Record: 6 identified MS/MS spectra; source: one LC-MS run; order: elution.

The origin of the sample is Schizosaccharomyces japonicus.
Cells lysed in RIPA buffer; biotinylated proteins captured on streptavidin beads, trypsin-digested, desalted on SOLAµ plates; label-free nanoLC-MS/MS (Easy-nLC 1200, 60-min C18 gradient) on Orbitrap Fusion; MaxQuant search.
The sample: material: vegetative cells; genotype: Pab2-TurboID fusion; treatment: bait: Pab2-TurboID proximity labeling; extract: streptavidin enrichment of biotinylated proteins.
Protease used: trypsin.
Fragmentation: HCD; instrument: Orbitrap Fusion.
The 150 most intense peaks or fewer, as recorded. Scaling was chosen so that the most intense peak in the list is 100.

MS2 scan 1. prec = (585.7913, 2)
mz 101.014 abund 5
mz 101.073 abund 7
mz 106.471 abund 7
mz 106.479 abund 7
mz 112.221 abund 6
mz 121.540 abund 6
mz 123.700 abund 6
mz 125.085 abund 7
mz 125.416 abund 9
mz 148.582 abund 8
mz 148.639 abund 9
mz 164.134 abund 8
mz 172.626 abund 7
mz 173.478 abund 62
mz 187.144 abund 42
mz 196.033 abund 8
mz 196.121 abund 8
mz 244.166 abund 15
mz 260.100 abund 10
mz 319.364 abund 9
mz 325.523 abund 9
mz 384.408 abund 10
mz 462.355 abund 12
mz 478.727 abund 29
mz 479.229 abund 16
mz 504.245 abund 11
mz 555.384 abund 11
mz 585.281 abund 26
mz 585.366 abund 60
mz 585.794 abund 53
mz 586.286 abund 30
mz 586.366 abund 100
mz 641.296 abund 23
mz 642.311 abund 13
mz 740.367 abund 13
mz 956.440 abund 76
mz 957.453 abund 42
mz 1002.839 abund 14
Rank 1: TISEVHNEGGK
Assignment confidence: 90%
Next best: nothing close
Formula: C48H79N15O19; Calculated mass: 1169.5677 Da; Protein: Saccharopine dehydrogenase [NADP(+), L-glutamate-forming] (lys9, B6JXD3); Residues: 136-146; Order not fixed by the main ion series: T1-I2, S3-E4, N7-K11
Fragment ions: 504.245 [y5] | 641.296 [y6 +H] | 740.367 [y7 +V] | 956.440 [y9 +SE] | 478.727 [y9(2+)] | 187.144 [a2] | 585.794 [precursor(2+)] | 479.229 [y9(2+) iso1]

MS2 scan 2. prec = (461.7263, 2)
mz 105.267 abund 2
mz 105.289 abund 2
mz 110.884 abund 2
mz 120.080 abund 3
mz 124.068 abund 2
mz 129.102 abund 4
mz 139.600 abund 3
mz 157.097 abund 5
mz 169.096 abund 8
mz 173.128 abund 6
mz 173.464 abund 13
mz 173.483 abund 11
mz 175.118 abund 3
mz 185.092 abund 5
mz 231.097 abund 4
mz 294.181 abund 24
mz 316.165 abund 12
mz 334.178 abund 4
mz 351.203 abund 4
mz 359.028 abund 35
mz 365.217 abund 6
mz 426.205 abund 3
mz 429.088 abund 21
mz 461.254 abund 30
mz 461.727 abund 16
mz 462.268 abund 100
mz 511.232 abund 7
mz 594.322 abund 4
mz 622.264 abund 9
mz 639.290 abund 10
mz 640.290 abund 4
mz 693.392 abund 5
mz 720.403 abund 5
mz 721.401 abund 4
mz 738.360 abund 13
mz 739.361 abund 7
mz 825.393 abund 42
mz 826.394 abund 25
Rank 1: PSVQC[Carbamidomethyl]FGK
Assignment confidence: 99%
Next best: nothing close
Formula: C40H63N11O12S; Calculated mass: 921.4378 Da; Protein: 40S ribosomal protein S16 (rps16b, B6JYE8); Residues: 2-9; Order not fixed by the main ion series: F6-K8
Fragment ions: 351.203 [y3 +FGK] | 511.232 [y4 +C[Carbamidomethyl]] | 639.290 [y5 +Q] | 738.360 [y6 +V] | 825.393 [y7 +S] | 185.092 [b2 +PS] | 129.102 [y1-H2O] | 334.178 [y3-NH3] | 622.264 [y5-NH3] | 157.097 [a2] | 461.727 [precursor(2+)] | 120.080 [Imm-F] | 640.290 [y5 iso1] | 739.361 [y6 iso1] | 826.394 [y7 iso1]

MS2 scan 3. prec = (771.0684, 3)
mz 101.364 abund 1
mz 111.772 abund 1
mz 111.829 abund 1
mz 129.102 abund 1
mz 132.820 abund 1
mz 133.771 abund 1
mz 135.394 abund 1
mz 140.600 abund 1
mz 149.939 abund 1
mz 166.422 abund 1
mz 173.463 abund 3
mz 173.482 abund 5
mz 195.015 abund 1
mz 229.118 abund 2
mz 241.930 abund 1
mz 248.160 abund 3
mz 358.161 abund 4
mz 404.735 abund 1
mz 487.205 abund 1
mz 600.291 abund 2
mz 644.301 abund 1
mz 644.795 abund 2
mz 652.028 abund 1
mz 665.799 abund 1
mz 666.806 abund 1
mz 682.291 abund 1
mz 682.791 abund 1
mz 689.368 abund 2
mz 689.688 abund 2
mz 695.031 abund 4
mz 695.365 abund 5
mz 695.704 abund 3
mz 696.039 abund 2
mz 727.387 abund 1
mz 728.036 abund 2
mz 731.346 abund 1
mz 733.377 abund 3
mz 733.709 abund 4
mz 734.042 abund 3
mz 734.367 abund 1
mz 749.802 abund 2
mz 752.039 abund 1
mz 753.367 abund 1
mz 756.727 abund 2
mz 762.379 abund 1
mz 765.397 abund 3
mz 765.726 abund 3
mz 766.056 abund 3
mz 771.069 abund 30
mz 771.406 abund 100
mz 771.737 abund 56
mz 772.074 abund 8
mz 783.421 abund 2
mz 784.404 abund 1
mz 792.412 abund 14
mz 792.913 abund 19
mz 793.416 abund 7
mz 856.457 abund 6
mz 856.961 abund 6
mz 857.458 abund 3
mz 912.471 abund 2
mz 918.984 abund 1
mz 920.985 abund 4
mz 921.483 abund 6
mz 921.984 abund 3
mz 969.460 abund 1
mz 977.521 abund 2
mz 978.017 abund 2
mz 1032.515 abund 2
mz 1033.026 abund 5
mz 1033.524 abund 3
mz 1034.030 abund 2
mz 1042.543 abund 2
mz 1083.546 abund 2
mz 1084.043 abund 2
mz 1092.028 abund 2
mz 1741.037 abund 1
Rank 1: IDELEKPQTAQTRPNVNETK
Assignment confidence: 90%
Next best: nothing close
Formula: C97H163N29O36; Calculated mass: 2310.1816 Da; Protein: Poly(A) binding protein Nab2 (nab2, B6K495); Residues: 75-94; Order not fixed by the main ion series: P7-E18, T19-K20
Fragment ions: 248.160 [y2 +TK] | 792.412 [y14(2+)] | 856.457 [y15(2+) +K] | 920.985 [y16(2+) +E] | 977.521 [y17(2+) +L] | 695.031 [y18(3+) +E] | 733.377 [y19(3+) +D] | 229.118 [b2 +ID] | 358.161 [b3 +E] | 600.291 [b5 +LE] | 1032.515 [b18(2+)] | 129.102 [y1-H2O] | 912.471 [y16-NH3(2+)] | 1033.026 [y18-H2O(2+)] | 765.397 [precursor-NH3(3+)] | 771.069 [precursor(3+)] | 487.205 [int. DELE] | 695.365 [y18(3+) iso1] | 695.704 [y18(3+) iso2] | 696.039 [y18(3+) iso3] | 733.709 [y19(3+) iso1] | 734.042 [y19(3+) iso2] | 765.726 [precursor-NH3(3+) iso1] | 766.056 [precursor-NH3(3+) iso2] | 792.913 [y14(2+) iso1] | 793.416 [y14(2+) iso2] | 856.961 [y15(2+) iso1] | 857.458 [y15(2+) iso2] | 921.483 [y16(2+) iso1] | 921.984 [y16(2+) iso2] | 978.017 [y17(2+) iso1] | 1033.524 [y18-H2O(2+) iso1] | 1034.030 [y18-H2O(2+) iso2]

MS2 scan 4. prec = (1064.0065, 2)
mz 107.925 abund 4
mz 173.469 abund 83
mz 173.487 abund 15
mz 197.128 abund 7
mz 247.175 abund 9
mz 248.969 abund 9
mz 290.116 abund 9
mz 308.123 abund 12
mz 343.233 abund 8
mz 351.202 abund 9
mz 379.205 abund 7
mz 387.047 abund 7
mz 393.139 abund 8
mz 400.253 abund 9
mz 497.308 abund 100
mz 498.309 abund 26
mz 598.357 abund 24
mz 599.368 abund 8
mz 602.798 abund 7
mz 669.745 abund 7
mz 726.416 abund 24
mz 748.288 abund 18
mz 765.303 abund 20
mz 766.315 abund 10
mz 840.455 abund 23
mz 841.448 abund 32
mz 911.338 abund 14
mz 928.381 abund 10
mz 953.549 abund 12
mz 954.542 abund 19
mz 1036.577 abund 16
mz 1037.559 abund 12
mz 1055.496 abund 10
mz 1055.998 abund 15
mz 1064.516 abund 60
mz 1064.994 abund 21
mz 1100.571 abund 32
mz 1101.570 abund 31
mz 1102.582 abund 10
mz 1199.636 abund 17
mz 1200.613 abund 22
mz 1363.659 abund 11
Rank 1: YGSVENDYVM[Oxidation]LNGATPGPVK
Assignment confidence: 99%
Next best: nothing close
Formula: C93H143N23O32S; Calculated mass: 2125.9990 Da; Order not fixed by the main ion series: Y1-S3, V4-D7, G13-A14, P18-K20
Fragment ions: 343.233 [y3 +PVK] | 400.253 [y4 +G] | 497.308 [y5 +P] | 598.357 [y6 +T] | 726.416 [y8 +GA] | 840.455 [y9 +N] | 953.549 [y10 +L] | 1100.571 [y11 +M[Oxidation]] | 1199.636 [y12 +V] | 308.123 [b3 +YGS] | 765.303 [b7] | 928.381 [b8 +Y] | 1036.577 [y11-CH4SO] | 290.116 [b3-H2O] | 748.288 [b7-NH3] | 911.338 [b8-NH3] | 1055.496 [precursor-NH3(2+)] | 197.128 [int. PV] | 351.202 [int. PGPV] | 393.139 [int. NDY] | 498.309 [y5 iso1] | 1055.998 [precursor-NH3(2+) iso1] | 1101.570 [y11 iso1] | 1102.582 [y11 iso2]

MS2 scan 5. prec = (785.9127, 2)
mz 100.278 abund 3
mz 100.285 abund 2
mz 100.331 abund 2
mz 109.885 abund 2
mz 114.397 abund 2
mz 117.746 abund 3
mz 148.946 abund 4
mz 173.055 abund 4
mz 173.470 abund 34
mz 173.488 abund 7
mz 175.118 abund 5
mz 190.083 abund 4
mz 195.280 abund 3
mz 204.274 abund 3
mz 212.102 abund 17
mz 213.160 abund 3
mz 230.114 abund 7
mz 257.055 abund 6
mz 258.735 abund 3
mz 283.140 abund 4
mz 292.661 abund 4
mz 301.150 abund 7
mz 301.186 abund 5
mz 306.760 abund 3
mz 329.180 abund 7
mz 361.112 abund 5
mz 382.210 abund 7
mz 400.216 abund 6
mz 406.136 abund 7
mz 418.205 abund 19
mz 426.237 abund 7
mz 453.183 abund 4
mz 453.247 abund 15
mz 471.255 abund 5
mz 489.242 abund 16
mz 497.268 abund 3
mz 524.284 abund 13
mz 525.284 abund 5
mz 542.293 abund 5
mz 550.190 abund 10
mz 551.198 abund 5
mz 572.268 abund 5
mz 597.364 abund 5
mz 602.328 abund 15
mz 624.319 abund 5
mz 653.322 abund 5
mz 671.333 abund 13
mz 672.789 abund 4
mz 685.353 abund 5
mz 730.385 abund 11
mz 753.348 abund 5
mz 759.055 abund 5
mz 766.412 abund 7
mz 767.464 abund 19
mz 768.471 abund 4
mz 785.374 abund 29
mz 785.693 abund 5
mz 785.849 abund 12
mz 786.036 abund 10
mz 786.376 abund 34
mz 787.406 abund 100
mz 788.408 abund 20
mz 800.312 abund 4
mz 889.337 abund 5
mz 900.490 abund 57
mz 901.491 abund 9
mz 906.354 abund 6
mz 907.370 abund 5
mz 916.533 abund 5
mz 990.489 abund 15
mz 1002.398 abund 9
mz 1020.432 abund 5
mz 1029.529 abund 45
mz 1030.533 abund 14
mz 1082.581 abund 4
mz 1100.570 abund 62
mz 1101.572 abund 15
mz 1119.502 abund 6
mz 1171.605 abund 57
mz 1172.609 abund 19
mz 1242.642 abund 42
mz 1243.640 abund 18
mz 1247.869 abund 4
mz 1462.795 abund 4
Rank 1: GTAVAAAELGQLAGADR
Assignment confidence: 99%
Next best: nothing close
Formula: C65H111N21O24; Calculated mass: 1569.8111 Da; Protein: 2-isopropylmalate synthase (leu3, B6K1B6); Residues: 266-282; Order not fixed by the main ion series: G1-A3, L9-G10, G14-D16
Fragment ions: 175.118 [y1 +R] | 418.205 [y4 +GAD] | 489.242 [y5 +A] | 602.328 [y6 +L] | 730.385 [y7 +Q] | 900.490 [y9 +LG] | 1029.529 [y10 +E] | 1100.570 [y11 +A] | 1171.605 [y12 +A] | 1242.642 [y13 +A] | 230.114 [b3 +GTA] | 329.180 [b4 +V] | 400.216 [b5 +A] | 471.255 [b6 +A] | 542.293 [b7 +A] | 671.333 [b8 +E] | 1082.581 [b12] | 212.102 [b3-H2O] | 382.210 [b5-H2O] | 453.247 [b6-H2O] | 524.284 [b7-H2O] | 653.322 [b8-H2O] | 766.412 [b9-H2O] | 301.186 [a4] | 525.284 [b7-H2O iso1] | 901.491 [y9 iso1] | 1030.533 [y10 iso1] | 1101.572 [y11 iso1] | 1172.609 [y12 iso1] | 1243.640 [y13 iso1]

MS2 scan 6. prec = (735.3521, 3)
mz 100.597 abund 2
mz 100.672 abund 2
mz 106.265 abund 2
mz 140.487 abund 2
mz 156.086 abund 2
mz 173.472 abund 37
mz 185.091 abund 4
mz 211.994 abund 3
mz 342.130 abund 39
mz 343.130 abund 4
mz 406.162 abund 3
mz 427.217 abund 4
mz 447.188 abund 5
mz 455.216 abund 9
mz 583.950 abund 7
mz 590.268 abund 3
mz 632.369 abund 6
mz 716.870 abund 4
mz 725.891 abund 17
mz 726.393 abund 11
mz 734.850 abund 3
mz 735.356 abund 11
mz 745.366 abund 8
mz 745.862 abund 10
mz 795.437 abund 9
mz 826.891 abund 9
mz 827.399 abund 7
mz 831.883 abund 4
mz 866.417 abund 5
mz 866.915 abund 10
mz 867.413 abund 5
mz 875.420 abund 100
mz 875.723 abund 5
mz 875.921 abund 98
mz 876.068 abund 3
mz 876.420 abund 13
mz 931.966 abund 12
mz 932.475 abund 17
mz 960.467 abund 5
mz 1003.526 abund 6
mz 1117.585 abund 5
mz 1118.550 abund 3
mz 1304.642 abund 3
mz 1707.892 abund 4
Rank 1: DPELPYGEWNAHYSALVSR
Assignment confidence: 90%
Next best: nothing close
Formula: C100H142N26O31; Calculated mass: 2203.0334 Da; Protein: Acetyl-CoA/biotin carboxylase (cut6, B6K3W9); Residues: 863-881; Order not fixed by the main ion series: D1-E3, G7-W9, A11-H12, S14-R19
Fragment ions: 632.369 [y6] | 795.437 [y7 +Y] | 1003.526 [y9 +AH] | 1117.585 [y10 +N] | 745.366 [y13(2+) +GEW] | 826.891 [y14(2+) +Y] | 875.420 [y15(2+) +P] | 931.966 [y16(2+) +L] | 342.130 [b3 +DPE] | 455.216 [b4 +L] | 866.417 [y15-H2O(2+)] | 866.915 [y15-NH3(2+)] | 185.091 [a2] | 427.217 [a4] | 735.356 [precursor(3+)] | 447.188 [int. PYGE] | 343.130 [b3 iso1] | 745.862 [y13(2+) iso1] | 827.399 [y14(2+) iso1] | 867.413 [y15-NH3(2+) iso1] | 875.921 [y15(2+) iso1] | 876.420 [y15(2+) iso2] | 932.475 [y16(2+) iso1]